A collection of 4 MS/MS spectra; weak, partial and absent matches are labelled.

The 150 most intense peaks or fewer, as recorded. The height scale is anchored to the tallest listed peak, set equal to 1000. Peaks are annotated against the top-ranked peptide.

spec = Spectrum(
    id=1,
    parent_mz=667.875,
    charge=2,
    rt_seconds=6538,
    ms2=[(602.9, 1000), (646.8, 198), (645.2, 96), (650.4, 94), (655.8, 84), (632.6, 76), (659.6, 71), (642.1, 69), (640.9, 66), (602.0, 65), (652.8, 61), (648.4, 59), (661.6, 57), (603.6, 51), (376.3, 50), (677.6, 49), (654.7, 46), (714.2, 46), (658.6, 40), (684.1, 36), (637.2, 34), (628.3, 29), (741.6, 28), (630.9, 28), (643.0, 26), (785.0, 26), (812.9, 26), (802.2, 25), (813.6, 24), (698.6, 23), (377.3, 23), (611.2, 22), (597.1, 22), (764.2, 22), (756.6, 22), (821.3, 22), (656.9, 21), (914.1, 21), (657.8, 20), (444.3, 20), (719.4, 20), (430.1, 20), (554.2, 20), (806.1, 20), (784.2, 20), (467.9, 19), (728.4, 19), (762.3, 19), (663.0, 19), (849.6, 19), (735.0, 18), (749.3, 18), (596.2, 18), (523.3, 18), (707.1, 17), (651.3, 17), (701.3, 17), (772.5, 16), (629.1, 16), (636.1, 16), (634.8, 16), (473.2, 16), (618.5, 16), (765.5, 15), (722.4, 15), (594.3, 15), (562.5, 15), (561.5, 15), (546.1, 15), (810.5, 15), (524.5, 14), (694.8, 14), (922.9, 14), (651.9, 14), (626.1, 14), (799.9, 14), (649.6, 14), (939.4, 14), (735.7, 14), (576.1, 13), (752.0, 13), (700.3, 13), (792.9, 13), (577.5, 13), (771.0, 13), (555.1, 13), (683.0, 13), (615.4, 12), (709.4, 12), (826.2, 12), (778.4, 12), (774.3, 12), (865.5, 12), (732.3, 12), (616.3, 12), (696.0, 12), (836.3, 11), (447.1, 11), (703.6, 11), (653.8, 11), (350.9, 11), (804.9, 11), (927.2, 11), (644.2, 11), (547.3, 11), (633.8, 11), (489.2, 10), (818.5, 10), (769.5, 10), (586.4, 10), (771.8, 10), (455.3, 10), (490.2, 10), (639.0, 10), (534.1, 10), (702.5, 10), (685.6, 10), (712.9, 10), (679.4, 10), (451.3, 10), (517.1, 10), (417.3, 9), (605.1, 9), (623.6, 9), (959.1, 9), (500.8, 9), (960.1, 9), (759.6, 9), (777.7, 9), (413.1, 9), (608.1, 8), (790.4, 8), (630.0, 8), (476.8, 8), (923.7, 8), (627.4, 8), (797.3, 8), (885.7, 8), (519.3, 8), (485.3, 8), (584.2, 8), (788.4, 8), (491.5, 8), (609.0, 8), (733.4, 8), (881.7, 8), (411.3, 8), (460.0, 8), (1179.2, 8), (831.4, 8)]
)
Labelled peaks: nothing assigned
Interpretation: unknown

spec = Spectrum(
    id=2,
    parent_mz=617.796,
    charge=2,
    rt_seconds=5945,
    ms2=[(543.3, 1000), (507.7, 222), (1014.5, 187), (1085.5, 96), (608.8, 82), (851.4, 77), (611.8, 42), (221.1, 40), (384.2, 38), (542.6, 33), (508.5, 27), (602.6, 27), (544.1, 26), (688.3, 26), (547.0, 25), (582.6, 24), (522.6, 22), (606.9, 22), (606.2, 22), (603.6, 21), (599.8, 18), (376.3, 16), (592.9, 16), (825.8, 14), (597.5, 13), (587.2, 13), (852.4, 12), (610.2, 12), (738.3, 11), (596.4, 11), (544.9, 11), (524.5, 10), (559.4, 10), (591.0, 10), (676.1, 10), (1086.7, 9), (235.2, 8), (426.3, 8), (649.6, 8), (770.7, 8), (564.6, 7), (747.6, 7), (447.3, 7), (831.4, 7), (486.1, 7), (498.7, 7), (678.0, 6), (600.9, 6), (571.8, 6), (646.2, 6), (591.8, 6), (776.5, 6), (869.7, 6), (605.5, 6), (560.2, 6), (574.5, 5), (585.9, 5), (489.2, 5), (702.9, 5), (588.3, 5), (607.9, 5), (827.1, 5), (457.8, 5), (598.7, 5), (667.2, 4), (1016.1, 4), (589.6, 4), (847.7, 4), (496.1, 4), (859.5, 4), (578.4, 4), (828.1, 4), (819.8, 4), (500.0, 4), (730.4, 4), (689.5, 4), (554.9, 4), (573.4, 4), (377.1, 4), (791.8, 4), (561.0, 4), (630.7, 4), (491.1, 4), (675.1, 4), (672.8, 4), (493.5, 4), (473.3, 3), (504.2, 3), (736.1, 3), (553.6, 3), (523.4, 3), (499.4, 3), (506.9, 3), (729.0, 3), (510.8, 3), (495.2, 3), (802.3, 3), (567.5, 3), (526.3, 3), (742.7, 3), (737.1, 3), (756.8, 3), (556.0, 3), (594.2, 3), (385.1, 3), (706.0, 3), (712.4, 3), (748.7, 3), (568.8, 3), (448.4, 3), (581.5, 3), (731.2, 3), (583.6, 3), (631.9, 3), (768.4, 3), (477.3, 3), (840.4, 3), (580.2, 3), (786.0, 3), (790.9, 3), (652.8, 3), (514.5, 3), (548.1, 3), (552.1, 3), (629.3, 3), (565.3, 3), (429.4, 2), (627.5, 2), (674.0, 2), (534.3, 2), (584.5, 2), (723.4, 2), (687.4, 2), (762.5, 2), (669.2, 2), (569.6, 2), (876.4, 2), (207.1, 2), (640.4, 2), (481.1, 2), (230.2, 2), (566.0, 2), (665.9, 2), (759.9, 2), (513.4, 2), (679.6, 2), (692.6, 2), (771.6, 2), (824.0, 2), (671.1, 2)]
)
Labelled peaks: nothing assigned
Interpretation: unknown

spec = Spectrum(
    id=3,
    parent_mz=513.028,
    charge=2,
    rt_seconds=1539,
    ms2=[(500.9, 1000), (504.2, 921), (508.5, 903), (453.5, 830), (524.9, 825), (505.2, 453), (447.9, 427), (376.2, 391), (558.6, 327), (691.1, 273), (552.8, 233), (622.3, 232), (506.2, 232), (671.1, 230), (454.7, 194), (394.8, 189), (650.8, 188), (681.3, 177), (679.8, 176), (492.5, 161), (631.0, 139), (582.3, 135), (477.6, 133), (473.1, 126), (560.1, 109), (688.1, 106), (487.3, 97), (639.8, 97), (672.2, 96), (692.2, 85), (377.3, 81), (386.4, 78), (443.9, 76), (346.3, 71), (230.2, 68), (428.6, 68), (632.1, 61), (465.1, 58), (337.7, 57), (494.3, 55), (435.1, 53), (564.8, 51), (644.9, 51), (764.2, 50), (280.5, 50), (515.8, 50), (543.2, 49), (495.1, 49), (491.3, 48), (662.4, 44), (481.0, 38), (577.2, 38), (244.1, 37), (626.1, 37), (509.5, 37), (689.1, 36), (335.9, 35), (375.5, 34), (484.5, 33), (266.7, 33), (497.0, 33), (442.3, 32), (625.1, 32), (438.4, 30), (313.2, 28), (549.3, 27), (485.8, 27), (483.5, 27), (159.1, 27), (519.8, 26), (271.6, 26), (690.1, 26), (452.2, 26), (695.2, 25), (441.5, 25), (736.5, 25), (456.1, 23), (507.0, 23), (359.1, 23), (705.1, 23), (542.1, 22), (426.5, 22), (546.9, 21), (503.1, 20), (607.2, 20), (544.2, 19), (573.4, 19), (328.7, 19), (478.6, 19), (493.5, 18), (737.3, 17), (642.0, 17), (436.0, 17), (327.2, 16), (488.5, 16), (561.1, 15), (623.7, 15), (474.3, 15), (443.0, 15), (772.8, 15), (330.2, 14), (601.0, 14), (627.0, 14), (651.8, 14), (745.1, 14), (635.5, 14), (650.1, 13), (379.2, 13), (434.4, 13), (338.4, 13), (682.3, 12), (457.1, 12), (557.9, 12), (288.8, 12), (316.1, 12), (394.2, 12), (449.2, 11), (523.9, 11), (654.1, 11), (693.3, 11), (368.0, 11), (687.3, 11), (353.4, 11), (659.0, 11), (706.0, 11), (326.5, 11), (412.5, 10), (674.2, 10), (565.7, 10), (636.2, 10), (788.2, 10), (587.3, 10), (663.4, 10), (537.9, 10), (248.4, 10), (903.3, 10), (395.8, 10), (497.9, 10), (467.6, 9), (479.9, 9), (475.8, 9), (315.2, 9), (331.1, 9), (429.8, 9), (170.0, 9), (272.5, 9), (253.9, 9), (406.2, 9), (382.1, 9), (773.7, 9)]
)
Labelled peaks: nothing assigned
Interpretation: no confident match

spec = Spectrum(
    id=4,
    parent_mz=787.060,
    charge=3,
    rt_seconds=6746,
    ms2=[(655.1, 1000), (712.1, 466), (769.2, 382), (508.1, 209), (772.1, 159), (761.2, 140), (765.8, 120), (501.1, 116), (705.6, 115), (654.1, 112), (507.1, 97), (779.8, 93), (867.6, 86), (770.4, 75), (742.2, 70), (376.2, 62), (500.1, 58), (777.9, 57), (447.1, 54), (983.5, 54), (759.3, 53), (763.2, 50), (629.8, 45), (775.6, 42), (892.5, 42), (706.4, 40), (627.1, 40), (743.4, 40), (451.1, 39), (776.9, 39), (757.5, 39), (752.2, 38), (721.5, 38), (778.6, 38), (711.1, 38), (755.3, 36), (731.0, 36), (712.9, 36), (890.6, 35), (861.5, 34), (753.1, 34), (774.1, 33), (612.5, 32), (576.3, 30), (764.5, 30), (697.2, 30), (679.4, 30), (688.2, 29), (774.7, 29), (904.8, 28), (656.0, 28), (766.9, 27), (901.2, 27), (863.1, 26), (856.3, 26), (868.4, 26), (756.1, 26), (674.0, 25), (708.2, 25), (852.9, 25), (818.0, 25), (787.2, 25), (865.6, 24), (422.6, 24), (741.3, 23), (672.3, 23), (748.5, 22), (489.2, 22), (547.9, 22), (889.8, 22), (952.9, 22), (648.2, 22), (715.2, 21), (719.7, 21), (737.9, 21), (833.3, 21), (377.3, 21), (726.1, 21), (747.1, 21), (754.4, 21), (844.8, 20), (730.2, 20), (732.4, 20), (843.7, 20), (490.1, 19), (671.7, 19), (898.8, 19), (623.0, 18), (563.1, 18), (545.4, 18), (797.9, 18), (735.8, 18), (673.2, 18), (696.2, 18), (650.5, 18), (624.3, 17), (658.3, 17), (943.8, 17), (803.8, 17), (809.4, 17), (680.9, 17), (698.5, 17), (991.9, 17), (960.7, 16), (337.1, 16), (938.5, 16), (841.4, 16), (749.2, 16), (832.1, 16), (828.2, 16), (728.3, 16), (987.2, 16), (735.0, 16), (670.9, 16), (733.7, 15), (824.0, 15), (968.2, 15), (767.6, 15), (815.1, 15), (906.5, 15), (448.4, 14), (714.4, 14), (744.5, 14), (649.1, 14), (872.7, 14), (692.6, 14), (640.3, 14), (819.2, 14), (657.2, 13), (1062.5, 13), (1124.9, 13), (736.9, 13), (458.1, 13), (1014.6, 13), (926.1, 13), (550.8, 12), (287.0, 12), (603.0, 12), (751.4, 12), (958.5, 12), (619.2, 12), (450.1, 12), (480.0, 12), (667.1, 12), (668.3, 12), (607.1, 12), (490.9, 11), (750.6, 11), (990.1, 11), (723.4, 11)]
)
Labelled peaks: nothing assigned
Interpretation: no confident match

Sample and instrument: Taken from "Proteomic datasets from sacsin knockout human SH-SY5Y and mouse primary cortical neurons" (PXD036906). Sample organism: Mus musculus. Proteins were cut into peptides with trypsin. The technique used to fragment the peptides was CID. The fragment scans are low resolution (about ±0.5 m/z).